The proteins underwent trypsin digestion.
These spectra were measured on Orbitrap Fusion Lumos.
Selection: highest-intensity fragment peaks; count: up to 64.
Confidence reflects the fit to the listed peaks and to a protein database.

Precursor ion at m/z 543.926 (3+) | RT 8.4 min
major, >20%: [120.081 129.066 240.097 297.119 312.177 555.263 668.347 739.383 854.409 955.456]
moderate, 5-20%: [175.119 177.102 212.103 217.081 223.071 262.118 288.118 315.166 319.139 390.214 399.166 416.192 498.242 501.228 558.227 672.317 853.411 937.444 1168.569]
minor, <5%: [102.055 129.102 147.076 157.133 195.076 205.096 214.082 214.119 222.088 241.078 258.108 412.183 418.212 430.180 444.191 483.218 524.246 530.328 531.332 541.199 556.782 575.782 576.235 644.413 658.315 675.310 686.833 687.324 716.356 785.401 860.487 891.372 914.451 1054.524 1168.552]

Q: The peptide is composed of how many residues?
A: Length: 16 residues.

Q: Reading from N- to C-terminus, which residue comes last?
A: Arginine, written R.

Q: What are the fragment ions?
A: 175.119 (y1 +R); 312.177 (y2 +H); 498.242 (y4 +AD); 555.263 (y5 +G); 668.347 (y6 +I); 739.383 (y7 +A); 854.409 (y8 +D); 955.456 (y9 +T); 1054.524 (y10 +V); 1168.569 (y12 +GG); 686.833 (y14++ +GF); 258.108 (b2 +EQ); 576.235 (b6); 675.310 (b7 +V); 937.444 (y9-H2O); 575.782 (y12-H2O++); 240.097 (b2-H2O); 297.119 (b3-H2O); 444.191 (b4-H2O); 558.227 (b6-H2O); 102.055 (a1); 129.066 (internal-GA); 177.102 (internal-GF-CO); 205.096 (internal-GF); 214.119 (internal-GGV); 217.081 (internal-TD); 262.118 (internal-GFG); 288.118 (internal-TDA); 315.166 (internal-GGVT); 319.139 (internal-GFGG); 120.081 (immonium F)

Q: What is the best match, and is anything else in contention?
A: EQGFGGVTDAIGADHR
Estimated probability: 0.99

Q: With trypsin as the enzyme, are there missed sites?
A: Missed cleavages: none.

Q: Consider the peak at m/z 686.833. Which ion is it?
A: Ion y14++ is the peak at m/z 686.833: the last 14 residues (GFGGVTDAIGADHR), charge 2+.

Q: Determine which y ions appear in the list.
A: y1, y2, y4, y5, y6, y7, y8, y9, y10, y12 and y14.

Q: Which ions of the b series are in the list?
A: b2, b6 and b7.